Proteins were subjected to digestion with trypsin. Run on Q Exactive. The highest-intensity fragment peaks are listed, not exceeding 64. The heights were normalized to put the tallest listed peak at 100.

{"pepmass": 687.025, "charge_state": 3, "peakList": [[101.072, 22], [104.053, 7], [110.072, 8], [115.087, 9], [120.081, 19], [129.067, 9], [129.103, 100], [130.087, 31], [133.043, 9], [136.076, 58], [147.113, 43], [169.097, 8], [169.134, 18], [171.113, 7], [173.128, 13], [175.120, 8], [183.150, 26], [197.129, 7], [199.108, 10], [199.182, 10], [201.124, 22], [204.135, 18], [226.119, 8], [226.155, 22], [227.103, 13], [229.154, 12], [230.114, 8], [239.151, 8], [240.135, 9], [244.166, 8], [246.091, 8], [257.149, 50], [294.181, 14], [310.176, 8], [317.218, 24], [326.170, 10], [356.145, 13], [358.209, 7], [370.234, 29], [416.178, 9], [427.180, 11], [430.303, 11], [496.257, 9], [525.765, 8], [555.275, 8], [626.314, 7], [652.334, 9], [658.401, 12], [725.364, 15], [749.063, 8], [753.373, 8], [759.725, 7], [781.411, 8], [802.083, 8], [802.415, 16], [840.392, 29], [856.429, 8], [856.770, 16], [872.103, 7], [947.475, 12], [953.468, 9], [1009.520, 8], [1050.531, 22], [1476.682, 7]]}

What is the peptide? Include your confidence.
KQTPKPEEAPIDTQAMFK 0.99

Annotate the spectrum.
imm. Q (101.072) | imm. M (104.053) | b2-H2O++ (120.081) | y1-H2O (129.103) | y1-NH3 (130.087) | y1 (147.113) | b2-H2O (239.151) | b2-NH3 (240.135) | y2 (294.181) | internal PID (326.170) | internal PEE (356.145) | b3 (358.209) | internal DTQA (416.178) | internal PEEA (427.180) | y4 (496.257) | y9++ (525.765) | internal PIDTQ (555.275) | internal PIDTQA (626.314) | internal PKPEEA (652.334) | y6 (725.364) | y7 (840.392) | y8 (953.468) | b9 (1009.520) | y9 (1050.531) | y13 (1476.682)

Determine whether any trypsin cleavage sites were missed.
Cleavage was missed after K1, for a total of 1.

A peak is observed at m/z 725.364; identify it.
m/z 725.364 = y6; the last 6 residues (TQAMFK), charge 1+.

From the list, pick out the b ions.
b3 and b9.